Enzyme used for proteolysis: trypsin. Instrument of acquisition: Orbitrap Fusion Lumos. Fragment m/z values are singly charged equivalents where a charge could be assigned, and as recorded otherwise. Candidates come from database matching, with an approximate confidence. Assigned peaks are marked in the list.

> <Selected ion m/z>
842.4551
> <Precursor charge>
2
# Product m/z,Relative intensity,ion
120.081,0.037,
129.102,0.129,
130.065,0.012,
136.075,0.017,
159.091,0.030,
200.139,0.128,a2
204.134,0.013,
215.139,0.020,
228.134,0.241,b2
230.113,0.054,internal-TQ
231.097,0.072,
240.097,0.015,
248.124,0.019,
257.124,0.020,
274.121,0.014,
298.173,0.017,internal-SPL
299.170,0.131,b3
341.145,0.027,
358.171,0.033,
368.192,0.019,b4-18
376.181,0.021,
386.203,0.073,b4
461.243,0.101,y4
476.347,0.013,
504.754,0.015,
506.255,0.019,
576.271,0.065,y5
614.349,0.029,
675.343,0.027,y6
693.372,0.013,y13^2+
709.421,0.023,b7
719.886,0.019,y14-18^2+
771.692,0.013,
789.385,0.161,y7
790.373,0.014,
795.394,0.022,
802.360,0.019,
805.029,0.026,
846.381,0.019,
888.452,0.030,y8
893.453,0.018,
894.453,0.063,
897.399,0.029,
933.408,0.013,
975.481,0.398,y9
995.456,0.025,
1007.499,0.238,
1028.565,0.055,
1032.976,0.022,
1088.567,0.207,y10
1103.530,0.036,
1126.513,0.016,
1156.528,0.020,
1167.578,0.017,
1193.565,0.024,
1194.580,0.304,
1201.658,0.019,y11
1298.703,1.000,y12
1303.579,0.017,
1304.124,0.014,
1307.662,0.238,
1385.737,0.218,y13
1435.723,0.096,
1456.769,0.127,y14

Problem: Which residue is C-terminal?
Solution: R, arginine.

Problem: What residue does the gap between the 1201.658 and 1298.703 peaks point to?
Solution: The gap comes to 97.045. The residue that fits is proline (P), residue mass 97.053.

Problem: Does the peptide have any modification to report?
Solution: None.

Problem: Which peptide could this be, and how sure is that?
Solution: NLASPLLSVNVDGTQR (prob. 99%)

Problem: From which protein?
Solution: Propionyl-CoA carboxylase alpha chain, mitochondrial (Pcca, Q91ZA3), residues 593 to 608.

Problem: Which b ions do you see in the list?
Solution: b2, b3, b4 and b7.

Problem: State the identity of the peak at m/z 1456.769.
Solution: m/z 1456.769 is due to y14, that is, the last 14 residues (ASPLLSVNVDGTQR), charge 1+.